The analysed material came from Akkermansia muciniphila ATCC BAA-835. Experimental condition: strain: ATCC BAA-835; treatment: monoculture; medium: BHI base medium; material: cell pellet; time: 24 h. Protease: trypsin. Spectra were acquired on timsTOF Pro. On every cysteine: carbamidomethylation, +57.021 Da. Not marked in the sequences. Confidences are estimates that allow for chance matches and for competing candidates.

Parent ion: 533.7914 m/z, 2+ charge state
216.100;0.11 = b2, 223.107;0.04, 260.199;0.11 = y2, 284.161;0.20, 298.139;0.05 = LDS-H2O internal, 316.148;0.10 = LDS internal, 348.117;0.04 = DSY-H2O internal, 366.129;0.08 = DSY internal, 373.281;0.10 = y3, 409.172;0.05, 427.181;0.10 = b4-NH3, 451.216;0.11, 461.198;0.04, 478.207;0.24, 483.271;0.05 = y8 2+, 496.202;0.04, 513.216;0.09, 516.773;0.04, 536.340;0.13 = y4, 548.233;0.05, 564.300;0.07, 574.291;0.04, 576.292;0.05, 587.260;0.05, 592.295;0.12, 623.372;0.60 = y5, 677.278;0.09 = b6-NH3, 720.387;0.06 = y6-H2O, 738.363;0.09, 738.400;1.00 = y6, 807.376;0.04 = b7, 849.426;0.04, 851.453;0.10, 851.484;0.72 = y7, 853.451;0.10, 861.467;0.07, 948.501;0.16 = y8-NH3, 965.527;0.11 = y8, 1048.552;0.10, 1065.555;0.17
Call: TNLDSYILK - 99%
PTMs: none
Molecular formula: C48H79N11O16
Calculated monoisotopic mass: 1065.5706 Da
Mass error: -2.2 ppm
Source protein: Alpha-N-acetylglucosaminidase (Amuc_1220, B2URG0)
Protein's organism: Akkermansia muciniphila
Neutral mass: 1065.568 Da
Residues whose order the peaks leave open: L8-K9